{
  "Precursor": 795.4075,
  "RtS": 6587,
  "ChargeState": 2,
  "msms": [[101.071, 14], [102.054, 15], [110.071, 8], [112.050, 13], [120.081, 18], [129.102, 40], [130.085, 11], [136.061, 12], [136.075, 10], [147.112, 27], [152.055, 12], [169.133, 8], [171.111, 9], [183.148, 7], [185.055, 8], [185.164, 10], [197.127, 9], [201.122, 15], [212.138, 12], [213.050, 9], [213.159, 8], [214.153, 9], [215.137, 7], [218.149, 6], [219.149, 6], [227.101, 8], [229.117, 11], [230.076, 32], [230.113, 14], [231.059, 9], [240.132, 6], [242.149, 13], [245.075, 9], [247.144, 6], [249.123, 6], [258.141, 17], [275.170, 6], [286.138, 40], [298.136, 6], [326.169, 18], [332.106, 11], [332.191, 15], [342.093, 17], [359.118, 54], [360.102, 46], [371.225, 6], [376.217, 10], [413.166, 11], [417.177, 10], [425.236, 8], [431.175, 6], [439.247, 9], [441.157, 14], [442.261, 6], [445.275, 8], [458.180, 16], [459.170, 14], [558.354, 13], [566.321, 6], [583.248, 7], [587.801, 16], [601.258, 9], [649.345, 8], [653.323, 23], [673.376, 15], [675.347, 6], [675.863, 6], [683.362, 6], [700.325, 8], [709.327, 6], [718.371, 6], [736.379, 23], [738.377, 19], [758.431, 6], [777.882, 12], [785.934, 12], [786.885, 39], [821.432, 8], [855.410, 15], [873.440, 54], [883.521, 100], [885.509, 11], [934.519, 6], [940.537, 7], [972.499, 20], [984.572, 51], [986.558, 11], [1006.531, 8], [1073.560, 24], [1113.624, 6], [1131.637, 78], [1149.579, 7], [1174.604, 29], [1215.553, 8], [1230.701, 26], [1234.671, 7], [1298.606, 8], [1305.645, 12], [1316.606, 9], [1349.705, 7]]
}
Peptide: DN[+0.9840]EVFTPIDLINAK
Reliability: probable, 90%
Mods: deamidation on N2; Molecular formula: C71H112N16O25; Share of listed intensity explained: 41%; Bond coverage: 10 of 13; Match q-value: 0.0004; Order taken from the database: D1-N2, P7-D9
Fragment assignments:
102.054 Imm-E
120.081 Imm-F
129.102 y1-H2O
130.085 y1-NH3
147.112 y1
201.122 y2-NH3
213.050 b2-H2O
218.149 y2
231.059 b2
326.169 internal-PID
332.106 a3
332.191 y3
342.093 b3-H2O
360.102 b3
431.175 a4
441.157 b4-H2O
442.261 y8++
445.275 y4
459.170 b4
558.354 y5
566.321 y10++
786.885 prec-NH3++
883.521 y8
984.572 y9
1113.624 y10-H2O
1131.637 y10
1230.701 y11

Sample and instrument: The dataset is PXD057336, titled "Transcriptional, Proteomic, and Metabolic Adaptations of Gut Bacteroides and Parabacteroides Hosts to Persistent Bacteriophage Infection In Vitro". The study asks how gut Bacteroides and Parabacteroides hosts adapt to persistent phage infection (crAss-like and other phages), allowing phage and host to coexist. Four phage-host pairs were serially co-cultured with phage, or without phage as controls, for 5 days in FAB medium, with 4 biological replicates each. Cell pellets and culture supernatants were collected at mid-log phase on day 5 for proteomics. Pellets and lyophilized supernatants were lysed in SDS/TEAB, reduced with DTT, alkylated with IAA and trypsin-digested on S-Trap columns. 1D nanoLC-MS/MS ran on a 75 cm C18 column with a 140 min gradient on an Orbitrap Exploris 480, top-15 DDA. Enzyme: trypsin. Instrument: Orbitrap Exploris 480; fragmentation: HCD.